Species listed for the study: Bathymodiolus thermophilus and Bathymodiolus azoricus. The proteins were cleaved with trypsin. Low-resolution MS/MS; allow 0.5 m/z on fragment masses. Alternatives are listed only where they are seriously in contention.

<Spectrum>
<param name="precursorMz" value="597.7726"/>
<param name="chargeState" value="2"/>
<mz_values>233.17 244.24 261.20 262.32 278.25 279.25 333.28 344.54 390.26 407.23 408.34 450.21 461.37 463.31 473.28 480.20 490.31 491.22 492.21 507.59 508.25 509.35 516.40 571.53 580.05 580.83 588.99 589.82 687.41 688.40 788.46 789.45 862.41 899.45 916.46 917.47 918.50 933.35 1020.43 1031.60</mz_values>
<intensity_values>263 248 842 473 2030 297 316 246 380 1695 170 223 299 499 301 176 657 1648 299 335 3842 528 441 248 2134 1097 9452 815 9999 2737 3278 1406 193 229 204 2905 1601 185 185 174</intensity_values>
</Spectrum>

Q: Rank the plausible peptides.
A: YNETPEQASR
Certainty: almost certain

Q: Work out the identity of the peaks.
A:
  333.28 y3
  461.37 y4
  687.41 y6
  788.46 y7
  917.47 y8
  516.40 y9++
  278.25 b2
  407.23 b3
  508.25 b4
  862.41 b7
  1020.43 b9
  244.24 y2-H2O
  899.45 y8-H2O
  261.20 b2-NH3
  390.26 b3-NH3
  490.31 b4-H2O
  491.22 b4-NH3
  916.46 b8-NH3
  588.99 p-H2O++
  408.34 b3 13C
  492.21 b4-NH3 13C
  509.35 b4 13C
  688.40 y6 13C
  789.45 y7 13C
  918.50 y8 13C

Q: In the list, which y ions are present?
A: y3, y4, y6, y7, y8 and y9.

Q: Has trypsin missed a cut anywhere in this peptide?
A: The peptide contains none.